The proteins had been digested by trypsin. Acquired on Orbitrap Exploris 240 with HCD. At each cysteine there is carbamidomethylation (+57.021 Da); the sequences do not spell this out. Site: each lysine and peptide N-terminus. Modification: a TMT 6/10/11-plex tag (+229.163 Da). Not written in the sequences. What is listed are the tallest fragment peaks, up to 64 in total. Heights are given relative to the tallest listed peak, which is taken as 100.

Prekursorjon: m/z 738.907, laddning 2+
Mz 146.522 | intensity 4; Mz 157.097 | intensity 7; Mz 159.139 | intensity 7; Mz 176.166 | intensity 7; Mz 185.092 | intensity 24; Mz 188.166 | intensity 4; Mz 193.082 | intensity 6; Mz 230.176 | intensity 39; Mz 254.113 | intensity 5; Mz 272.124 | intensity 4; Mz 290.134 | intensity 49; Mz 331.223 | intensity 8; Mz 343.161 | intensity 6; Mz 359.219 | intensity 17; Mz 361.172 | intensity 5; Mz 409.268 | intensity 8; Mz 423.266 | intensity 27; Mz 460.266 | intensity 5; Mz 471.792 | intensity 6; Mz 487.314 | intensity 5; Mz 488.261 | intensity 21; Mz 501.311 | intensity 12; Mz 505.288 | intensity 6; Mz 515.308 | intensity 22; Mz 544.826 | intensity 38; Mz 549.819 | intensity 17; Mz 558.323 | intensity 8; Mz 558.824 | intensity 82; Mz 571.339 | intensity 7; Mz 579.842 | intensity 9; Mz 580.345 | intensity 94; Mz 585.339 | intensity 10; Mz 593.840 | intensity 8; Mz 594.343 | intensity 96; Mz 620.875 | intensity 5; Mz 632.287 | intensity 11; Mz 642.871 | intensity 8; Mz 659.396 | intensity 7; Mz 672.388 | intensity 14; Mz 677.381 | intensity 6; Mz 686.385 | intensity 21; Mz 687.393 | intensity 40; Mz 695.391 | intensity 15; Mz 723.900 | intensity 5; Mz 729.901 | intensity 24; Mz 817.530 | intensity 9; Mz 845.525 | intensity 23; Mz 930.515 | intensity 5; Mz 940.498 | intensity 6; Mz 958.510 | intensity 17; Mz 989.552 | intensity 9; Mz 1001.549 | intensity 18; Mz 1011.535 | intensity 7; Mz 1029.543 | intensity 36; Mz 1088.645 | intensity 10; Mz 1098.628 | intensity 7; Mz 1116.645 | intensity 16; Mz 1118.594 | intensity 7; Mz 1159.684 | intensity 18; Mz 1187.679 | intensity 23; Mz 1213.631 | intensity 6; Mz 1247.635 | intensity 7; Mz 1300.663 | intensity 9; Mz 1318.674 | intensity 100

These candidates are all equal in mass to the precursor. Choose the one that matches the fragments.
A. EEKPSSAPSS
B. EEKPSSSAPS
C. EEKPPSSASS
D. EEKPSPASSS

A, i.e. EEKPSSAPSS.

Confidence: highly likely
Peaks accounted for:
* 594.343 = b7(2+)
* 558.824 = b6(2+)
* 290.134 = y3
* 729.901 = parent-18(2+)
* 185.092 = int(PS)
* 1187.679 = b7
* 845.525 = b3
* 515.308 = b5(2+)
* 686.385 = b9(2+)
* 488.261 = b2
* 1159.684 = a7
* 549.819 = b6-18(2+)
* 359.219 = b1
* 1116.645 = b6
* 632.287 = y7
* 1088.645 = a6
* 585.339 = b7-18(2+)
* 989.552 = y8
* 817.530 = a3
* 642.871 = b8(2+)
* 331.223 = a1
* 1118.594 = y9
* 157.097 = int(PS-28)
* 1098.628 = b6-18
* 193.082 = y2
* 677.381 = b9-18(2+)
* 343.161 = y4-18
* 487.314 = int(EK)
* 361.172 = y4
* 460.266 = a2
* 272.124 = y3-18